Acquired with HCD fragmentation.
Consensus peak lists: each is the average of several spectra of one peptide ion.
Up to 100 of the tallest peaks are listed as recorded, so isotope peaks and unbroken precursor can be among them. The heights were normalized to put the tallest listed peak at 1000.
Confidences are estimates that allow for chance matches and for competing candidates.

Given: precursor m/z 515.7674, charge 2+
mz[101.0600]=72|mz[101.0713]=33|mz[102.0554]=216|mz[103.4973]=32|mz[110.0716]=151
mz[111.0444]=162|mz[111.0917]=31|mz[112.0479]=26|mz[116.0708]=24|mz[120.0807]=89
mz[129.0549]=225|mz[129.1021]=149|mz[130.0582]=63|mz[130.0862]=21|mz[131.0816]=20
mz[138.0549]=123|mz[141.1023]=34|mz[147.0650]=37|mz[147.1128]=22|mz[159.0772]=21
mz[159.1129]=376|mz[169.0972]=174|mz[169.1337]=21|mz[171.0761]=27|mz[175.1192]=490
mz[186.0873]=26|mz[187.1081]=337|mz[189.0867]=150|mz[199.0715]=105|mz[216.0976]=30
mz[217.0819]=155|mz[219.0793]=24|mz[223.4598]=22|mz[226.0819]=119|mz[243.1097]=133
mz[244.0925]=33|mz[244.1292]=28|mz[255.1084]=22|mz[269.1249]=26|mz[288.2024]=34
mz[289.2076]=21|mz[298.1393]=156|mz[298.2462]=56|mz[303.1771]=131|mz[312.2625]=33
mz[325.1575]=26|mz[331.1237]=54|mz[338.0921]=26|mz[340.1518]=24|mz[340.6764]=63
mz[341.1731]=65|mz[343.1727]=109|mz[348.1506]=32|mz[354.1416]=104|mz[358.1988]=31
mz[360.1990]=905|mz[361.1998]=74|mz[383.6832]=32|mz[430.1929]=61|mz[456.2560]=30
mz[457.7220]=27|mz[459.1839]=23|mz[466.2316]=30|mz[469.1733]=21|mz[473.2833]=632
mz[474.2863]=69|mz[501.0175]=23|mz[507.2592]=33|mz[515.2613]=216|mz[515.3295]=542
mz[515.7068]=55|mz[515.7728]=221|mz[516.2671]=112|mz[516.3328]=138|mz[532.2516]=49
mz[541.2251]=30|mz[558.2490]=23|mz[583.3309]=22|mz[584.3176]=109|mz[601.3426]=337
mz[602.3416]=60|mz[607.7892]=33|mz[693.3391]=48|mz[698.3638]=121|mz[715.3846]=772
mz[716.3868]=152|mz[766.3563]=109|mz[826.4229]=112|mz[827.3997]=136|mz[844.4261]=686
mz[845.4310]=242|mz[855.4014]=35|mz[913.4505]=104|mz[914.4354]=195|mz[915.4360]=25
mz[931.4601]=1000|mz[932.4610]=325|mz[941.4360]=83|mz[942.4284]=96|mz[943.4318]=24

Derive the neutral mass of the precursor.
The calculation (m/z − 1.00728) × 2 returns 1029.520 Da.

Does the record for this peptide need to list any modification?
None.

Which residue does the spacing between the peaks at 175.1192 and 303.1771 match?
The residue mass of glutamine (Q) is 128.0586, which matches the gap of 128.0579.

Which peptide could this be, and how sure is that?
VSENQLGQR
Match confidence: 99%

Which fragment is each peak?
Imm-Q: 101.0713
Imm-E: 102.0554
a2+: 159.1129
b2-H2O+: 169.0972
y1+: 175.1192
GQ internal: 186.0873
b2+: 187.1081
SE-CO internal: 189.0867
SE-H2O internal: 199.0715
EN-CO internal: 216.0976
SE internal: 217.0819
EN-H2O internal: 226.0819
NQ internal: 243.1097
EN internal: 244.0925
b3-H2O+: 298.1393
y2+: 303.1771
SEN internal: 331.1237
y3-NH3+: 343.1727
y6++: 358.1988
y3+: 360.1990
y3+ 13C: 361.1998
b4+: 430.1929
y4-NH3+: 456.2560
y8-NH3++: 457.7220
SENQ internal: 459.1839
y8++: 466.2316
y4+: 473.2833
y4+ 13C: 474.2863
p-NH3++: 507.2592
p++: 515.7728
p++ 13C: 516.2671
b5-NH3+: 541.2251
b5+: 558.2490
y5-NH3+: 584.3176
y5+: 601.3426
y5+ 13C: 602.3416
y6-NH3+: 698.3638
y6+: 715.3846
y6+ 13C: 716.3868
y7-H2O+: 826.4229
y7-NH3+: 827.3997
y7+: 844.4261
y7+ 13C: 845.4310
y8-H2O+: 913.4505
y8-NH3+: 914.4354
y8-NH3+ 13C: 915.4360
y8+: 931.4601
y8+ 13C: 932.4610